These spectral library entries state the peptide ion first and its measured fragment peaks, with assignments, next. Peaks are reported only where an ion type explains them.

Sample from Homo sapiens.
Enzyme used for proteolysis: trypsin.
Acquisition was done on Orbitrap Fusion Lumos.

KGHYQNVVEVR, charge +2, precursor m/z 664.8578
110.071 ... 100 (immonium H)
136.075 ... 64 (immonium Y)
175.119 ... 74 (y1)
195.087 ... 19 (int GH)
274.188 ... 87 (y2)
305.173 ... 29 (b3-H2O)
323.180 ... 29 (b3)
486.248 ... 26 (b4)
572.300 ... 80 (y9(2+))
600.812 ... 48 (y10(2+))
655.856 ... 32 (precursor-H2O(2+))
656.343 ... 67 (precursor-NH3(2+))
810.384 ... 24 (b7-NH3)
843.468 ... 69 (y7)
1006.536 ... 87 (y8)
1055.526 ... 33 (b9)
Reliability: 0.99